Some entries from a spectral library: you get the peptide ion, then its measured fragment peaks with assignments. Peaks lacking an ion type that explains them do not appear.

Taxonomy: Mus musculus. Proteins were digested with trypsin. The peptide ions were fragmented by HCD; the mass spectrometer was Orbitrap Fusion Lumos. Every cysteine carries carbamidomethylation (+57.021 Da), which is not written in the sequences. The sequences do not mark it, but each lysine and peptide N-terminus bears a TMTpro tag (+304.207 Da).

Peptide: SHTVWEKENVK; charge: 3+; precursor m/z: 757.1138
ion 305.215: 37.6 intact tag
ion 392.247: 34.9 b1
ion 451.320: 100.0 y1
ion 529.306: 24.9 b2
ion 550.390: 18.1 y2
ion 612.341: 10.2 b3-H2O
ion 613.393: 13.8 y5++
ion 630.354: 32.6 b3
ion 664.433: 23.0 y3
ion 711.415: 11.7 b4-H2O
ion 729.424: 41.5 b4
ion 751.106: 10.6 prec-H2O+++
ion 770.955: 19.9 y7++
ion 793.475: 14.7 y4
ion 803.450: 13.3 b8++
ion 860.470: 25.5 b9++
ion 871.013: 11.4 y9++
ion 910.005: 12.3 b10++
ion 915.505: 14.6 b5
ion 939.542: 11.7 y10++
ion 1044.545: 24.8 b6
Confidence in the match: confident